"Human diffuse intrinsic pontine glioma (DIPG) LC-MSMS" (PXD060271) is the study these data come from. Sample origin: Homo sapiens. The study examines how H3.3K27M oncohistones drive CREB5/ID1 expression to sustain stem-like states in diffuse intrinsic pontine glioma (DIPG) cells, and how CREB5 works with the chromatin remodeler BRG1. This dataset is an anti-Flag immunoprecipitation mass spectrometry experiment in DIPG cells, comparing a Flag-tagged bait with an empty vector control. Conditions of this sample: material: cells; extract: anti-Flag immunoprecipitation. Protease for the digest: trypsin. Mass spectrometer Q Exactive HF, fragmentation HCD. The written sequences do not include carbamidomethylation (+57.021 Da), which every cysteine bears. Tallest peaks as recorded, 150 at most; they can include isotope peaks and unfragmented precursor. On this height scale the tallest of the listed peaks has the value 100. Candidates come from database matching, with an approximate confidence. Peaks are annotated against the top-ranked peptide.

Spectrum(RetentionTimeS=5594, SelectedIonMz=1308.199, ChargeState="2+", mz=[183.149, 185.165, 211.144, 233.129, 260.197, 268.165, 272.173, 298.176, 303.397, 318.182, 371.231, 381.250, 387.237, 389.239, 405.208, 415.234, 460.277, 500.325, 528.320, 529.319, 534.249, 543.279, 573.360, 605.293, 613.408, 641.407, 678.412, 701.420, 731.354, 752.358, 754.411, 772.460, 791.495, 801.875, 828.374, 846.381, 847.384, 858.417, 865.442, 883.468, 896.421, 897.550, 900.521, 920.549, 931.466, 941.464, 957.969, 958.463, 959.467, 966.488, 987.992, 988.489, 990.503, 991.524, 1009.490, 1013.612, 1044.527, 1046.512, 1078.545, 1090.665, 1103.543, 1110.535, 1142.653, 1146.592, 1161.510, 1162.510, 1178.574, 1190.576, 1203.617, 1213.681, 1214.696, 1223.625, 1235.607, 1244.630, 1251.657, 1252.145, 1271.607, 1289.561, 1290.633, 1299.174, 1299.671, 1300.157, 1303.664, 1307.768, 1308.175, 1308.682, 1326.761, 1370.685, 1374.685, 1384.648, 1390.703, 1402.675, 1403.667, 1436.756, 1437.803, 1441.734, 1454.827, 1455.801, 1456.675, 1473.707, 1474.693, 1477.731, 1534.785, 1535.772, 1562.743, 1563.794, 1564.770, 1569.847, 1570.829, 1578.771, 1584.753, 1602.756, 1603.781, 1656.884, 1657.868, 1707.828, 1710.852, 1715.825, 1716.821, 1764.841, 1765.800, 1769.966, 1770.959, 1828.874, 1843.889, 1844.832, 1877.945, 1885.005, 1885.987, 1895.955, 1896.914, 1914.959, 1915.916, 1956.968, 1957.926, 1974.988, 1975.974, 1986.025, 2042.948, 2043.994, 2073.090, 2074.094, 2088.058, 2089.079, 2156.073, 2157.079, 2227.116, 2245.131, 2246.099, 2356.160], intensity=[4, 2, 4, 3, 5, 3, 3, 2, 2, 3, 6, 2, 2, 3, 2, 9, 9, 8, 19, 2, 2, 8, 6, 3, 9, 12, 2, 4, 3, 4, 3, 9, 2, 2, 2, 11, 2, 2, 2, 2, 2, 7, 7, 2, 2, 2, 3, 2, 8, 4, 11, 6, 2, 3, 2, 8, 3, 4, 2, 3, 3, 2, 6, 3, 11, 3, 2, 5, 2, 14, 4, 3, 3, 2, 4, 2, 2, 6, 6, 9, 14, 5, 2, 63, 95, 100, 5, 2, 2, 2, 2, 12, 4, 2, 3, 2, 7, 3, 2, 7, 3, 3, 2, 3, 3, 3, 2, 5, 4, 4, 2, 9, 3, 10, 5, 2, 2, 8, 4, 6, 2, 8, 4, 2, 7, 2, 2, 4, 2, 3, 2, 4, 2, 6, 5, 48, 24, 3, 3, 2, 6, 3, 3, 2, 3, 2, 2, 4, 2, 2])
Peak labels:
318.182 y3
405.208 y4
534.249 y5
605.293 y6
752.358 y7
865.442 y8
966.488 y9
1103.543 y10
1190.576 y11
1303.664 y12
1390.703 y13
1477.731 y14
1578.771 y15
1707.828 y16
1764.841 y17
1877.945 y18
1974.988 y19
987.992 y19²⁺
2088.058 y20
1044.527 y20²⁺
1146.592 y22²⁺
1251.657 y24²⁺
211.144 b2
381.250 b4
528.320 b5
641.407 b6
1956.968 y19-H2O
1957.926 y19-NH3
183.149 a2
500.325 a5
613.408 a6
1299.174 precursor-H2O²⁺
268.165 int. PIG
415.234 int. PIGF
529.319 b5 M+1
988.489 y19²⁺ M+1
1299.671 precursor-H2O²⁺ M+1
2089.079 y20 M+1
Peptide: IPIGFIPLGETSSLSHTLFAESGNK (prob. 99%)
Modified residues: none
Formula: C119H187N29O37
Calculated mass: 2614.3643 Da
Bond coverage: 22 of 24
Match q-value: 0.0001
Protein's organism: Homo sapiens